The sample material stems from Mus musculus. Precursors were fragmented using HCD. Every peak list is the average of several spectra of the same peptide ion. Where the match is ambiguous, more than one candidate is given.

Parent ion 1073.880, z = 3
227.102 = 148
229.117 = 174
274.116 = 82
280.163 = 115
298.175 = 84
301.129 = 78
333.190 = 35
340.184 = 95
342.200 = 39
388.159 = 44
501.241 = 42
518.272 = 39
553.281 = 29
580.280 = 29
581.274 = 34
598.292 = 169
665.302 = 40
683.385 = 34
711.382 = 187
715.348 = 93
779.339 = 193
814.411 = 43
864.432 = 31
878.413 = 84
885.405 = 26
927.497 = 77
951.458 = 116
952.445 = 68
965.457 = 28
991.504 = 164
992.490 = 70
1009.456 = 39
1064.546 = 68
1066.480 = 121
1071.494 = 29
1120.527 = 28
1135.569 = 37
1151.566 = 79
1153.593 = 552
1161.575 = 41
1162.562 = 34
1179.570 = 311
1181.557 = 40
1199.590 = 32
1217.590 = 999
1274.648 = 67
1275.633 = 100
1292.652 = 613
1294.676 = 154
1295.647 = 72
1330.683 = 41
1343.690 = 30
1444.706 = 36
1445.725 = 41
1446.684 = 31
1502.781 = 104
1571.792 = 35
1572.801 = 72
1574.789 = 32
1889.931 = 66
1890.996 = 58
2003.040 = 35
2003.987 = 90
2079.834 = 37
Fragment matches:
y(2) +WK: 333.190
y(4) +GQ: 518.272
y(5) +M[+15.9949]: 665.302
y(6) +N: 779.339
y(7) +V: 878.413
y(8) +L: 991.504
y(9) +E: 1120.527
y(10) +P: 1217.590
y(11) +I: 1330.683
y(12) +N: 1444.706
y(22)++: 1295.647
b(2) +DI: 229.117
b(3) +L: 342.200
b(9): 1009.456
b(10) +G: 1066.480
b(11) +I: 1179.570
b(12) +L: 1292.652
b(14) +PL: 1502.781
b(17) +SWN: 1889.931
b(18) +I: 2003.040
y(4)-NH3: 501.241
y(6)-CH4SO: 715.348
y(7)-CH4SO: 814.411
y(8)-CH4SO: 927.497
y(10)-CH4SO: 1153.593
y(10)-H2O: 1199.590
y(23)-H2O++: 1343.690
b(11)-H2O: 1161.575
b(11)-NH3: 1162.562
b(11)-H2O++: 581.274
b(12)-H2O: 1274.648
b(12)-NH3: 1275.633
b(15)-H2O: 1571.792
b(15)-NH3: 1572.801
a(11): 1151.566
internal-PE: 227.102
internal-SW: 274.116
internal-PLS-H2O: 280.163
internal-PLS: 298.175
internal-WN: 301.129
internal-IPE: 340.184
internal-SWN: 388.159
internal-PLSWN: 598.292
internal-PLSWNI: 711.382
y(12) isotope: 1445.725
Assignment: DILSSNNQHGILPLSWNIPELVNM[+15.9949]GQWK - 99%
Molecular formula: C144H223N39O43S
Monoisotopic mass: 3218.6183 Da
Intensity explained: 85%
Backbone bonds with an ion: 18 of 27
Protein: Complement C3 (C3, P01027)
Residues: 179-206